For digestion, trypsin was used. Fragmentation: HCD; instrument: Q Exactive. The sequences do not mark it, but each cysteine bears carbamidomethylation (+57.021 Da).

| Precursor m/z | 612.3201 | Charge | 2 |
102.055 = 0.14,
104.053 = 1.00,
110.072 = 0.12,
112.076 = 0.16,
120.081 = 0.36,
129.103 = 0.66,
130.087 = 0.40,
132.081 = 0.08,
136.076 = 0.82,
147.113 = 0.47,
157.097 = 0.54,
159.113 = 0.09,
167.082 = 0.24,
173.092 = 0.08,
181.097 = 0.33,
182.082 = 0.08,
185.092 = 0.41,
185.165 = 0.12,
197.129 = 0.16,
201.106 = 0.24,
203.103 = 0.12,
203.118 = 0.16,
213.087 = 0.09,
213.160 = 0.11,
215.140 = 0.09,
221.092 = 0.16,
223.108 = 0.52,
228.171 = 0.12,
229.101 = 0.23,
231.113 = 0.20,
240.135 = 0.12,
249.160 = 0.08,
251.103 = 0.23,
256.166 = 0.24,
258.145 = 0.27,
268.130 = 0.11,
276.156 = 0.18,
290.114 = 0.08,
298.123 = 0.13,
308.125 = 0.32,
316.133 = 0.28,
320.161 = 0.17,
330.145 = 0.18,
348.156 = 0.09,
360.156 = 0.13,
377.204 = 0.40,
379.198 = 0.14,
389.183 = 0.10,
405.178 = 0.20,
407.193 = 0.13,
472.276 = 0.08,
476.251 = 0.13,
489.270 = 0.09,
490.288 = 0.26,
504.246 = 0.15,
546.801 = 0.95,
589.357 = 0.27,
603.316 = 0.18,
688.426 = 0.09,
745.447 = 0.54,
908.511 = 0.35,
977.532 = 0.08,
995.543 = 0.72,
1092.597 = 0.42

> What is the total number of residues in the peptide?
A total of 11 residues.

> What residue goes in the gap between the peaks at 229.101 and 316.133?
The peaks are 87.032 apart, matching serine (S) with residue mass 87.032.

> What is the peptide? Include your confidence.
  MPSYGVVLTEK | secure

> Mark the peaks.
y1 (147.113) | y2 (276.156) | y3 (377.204) | y4 (490.288) | y5 (589.357) | y6 (688.426) | y7 (745.447) | y8 (908.511) | y9 (995.543) | y10 (1092.597) | y10++ (546.801) | b2 (229.101) | b3 (316.133) | y1-H2O (129.103) | y1-NH3 (130.087) | y2-H2O (258.145) | y4-H2O (472.276) | y9-H2O (977.532) | y9-H2O++ (489.270) | b3-H2O (298.123) | a2 (201.106) | parent-H2O++ (603.316) | int(GV) (157.097) | int(PS-H2O) (167.082) | int(PS) (185.092) | int(VL-CO) (185.165) | int(LT-H2O) (197.129) | int(VL) (213.160) | int(LT) (215.140) | int(YG) (221.092) | int(SY-CO) (223.108) | int(SY) (251.103) | int(GVV) (256.166) | int(SYG-H2O) (290.114) | int(SYG) (308.125) | int(YGV) (320.161) | int(PSY-H2O) (330.145) | int(PSY) (348.156) | int(PSYG) (405.178) | int(SYGV) (407.193) | int(PSYGV) (504.246) | imm. E (102.055) | imm. M (104.053) | imm. Y (136.076)